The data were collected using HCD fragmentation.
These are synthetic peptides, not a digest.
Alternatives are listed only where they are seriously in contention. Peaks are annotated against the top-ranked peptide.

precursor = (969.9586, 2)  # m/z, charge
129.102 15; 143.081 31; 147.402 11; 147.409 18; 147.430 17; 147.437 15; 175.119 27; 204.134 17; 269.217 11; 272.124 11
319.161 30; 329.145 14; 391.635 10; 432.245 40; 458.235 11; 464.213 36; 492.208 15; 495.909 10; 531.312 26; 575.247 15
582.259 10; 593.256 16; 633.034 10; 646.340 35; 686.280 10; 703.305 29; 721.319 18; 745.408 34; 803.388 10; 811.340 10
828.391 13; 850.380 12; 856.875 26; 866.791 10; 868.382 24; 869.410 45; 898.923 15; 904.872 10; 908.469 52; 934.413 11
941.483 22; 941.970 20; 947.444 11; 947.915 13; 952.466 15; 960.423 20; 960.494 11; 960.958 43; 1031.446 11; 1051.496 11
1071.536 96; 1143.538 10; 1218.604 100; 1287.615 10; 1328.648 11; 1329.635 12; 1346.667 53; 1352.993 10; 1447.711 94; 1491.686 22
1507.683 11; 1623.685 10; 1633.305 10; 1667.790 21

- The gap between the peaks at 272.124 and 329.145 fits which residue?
  With a residue mass of 57.021, glycine (G) matches the gap of 57.021.

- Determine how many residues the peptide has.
  Length: 17 residues.

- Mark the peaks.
  y2 +GK 204.13
y3 +D 319.16
y4 +L 432.25
y5 +V 531.31
y6 +D 646.34
y7 +V 745.41
y8 +Y 908.47
y9 +Y 1071.54
y10 +F 1218.60
y11 +Q 1346.67
y12 +T 1447.71
y14 +GY 1667.79
y15^2+ +E 898.92
b2 +AA 143.08
b3 +E 272.12
b4 +G 329.15
b5 +Y 492.21
b6 +T 593.26
b7 +Q 721.32
b8 +F 868.38
b9 +Y 1031.45
b13 1507.68
y1-18 129.10
y11-18 1328.65
y11-17 1329.64
b6-18 575.25
b7-18 703.31
b8-18 850.38
a5 464.21
p-18^2+ 960.96

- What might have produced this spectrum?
  AAEGYTQFYYVDVLDGK, very high

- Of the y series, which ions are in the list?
  y2, y3, y4, y5, y6, y7, y8, y9, y10, y11, y12, y14 and y15.